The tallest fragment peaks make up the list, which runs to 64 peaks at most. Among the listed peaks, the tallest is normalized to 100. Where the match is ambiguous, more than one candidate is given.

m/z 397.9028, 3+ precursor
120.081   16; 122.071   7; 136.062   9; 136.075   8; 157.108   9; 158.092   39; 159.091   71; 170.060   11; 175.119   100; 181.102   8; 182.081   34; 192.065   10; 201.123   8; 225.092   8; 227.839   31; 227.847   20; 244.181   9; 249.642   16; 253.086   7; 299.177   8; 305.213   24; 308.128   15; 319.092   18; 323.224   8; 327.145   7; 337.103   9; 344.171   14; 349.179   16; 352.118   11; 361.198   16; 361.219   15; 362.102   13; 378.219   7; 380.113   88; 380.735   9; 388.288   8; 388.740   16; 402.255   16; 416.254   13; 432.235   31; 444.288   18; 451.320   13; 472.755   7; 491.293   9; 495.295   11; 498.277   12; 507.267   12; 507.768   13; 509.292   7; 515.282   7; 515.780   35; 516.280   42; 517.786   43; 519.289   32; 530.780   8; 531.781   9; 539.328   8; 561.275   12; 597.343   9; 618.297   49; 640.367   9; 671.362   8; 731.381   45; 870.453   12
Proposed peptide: [+304.2071]-RLGEAWR - confident
Modified residues: a TMTpro tag on the N-terminus; Molecular formula: C47[13C]7H87N15[15N]2O13; Precursor mass error: +1.8 ppm; Bond coverage: 6 of 6; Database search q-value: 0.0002; Protein match: Nestin (NES, P48681); Protein positions: 181-187; Protein's organism: Homo sapiens; Residues the ladder does not order: none
Identified fragments:
y1 175.119
y2 361.198
y2^2 181.102
y3 432.235
y4 561.275
y5 618.297
y6 731.381
b4^2 380.735
b5^2 416.254
b6^2 509.292
y1-18 157.108
y1-17 158.092
y2-17 344.171
W immonium 159.091
cleaved tag 305.213

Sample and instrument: In terms of species, the sample is from Homo sapiens. Sample conditions: method: TMTpro 18-plex, Orbitrap HCD MS2. Digestion was done with trypsin. Fragmentation was done with HCD.